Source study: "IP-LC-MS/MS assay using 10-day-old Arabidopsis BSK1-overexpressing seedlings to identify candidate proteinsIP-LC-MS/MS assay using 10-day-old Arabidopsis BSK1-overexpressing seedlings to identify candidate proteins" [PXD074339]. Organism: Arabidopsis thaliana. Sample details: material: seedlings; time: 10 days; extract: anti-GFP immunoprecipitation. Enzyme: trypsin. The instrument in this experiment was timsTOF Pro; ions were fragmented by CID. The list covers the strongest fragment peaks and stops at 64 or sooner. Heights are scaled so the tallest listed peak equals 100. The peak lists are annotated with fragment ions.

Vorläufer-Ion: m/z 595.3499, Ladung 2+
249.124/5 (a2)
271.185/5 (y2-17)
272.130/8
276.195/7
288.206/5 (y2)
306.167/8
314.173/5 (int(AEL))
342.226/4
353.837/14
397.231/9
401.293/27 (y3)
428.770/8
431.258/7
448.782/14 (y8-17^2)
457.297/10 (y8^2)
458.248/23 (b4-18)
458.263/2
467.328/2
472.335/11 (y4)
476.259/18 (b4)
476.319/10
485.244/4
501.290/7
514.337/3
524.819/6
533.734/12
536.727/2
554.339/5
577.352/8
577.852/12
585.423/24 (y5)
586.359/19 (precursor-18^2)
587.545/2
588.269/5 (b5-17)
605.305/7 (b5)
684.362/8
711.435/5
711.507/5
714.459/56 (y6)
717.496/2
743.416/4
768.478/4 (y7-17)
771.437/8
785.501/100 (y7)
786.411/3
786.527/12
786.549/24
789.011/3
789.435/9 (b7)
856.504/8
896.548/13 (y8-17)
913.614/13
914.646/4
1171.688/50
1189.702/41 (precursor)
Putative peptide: EFKAELALLR [0.99]
Elemental formula: C55H92N14O15
Calculated mass: 1188.6867 Da
Precursor mass error: -1.2 ppm
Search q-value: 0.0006
Measured neutral mass: 1188.685 Da
Stretches of unproven order: E1-F2, L9-R10